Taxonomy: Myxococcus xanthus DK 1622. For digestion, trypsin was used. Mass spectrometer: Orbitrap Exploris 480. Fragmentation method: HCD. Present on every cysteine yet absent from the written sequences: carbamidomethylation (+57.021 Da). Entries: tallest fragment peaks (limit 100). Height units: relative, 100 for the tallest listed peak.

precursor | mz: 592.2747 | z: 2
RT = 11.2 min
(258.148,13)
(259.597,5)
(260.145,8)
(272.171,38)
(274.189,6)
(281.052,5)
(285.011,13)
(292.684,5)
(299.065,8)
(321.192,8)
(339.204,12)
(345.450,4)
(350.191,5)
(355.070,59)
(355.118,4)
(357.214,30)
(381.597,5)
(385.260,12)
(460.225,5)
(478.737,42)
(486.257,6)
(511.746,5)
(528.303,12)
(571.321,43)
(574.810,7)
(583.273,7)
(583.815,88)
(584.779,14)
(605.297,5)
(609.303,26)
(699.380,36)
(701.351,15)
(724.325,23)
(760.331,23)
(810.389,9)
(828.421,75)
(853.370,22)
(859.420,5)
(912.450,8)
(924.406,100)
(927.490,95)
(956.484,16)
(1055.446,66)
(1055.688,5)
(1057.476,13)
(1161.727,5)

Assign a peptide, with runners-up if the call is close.
KMAEDGTFER, secure

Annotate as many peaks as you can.
609.303,y5
724.325,y6
853.370,y7
924.406,y8
1055.446,y9
260.145,b2
460.225,b4
583.273,p-18^2

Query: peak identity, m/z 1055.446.
At m/z 1055.446 the ion is y9, which denotes the last 9 residues (MAEDGTFER), charge 1+.

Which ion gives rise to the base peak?
The ion observed at m/z 924.406 is y8. It represents the last 8 residues (AEDGTFER), charge 1+.

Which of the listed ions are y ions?
y5, y6, y7, y8 and y9.

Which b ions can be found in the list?
b2 and b4.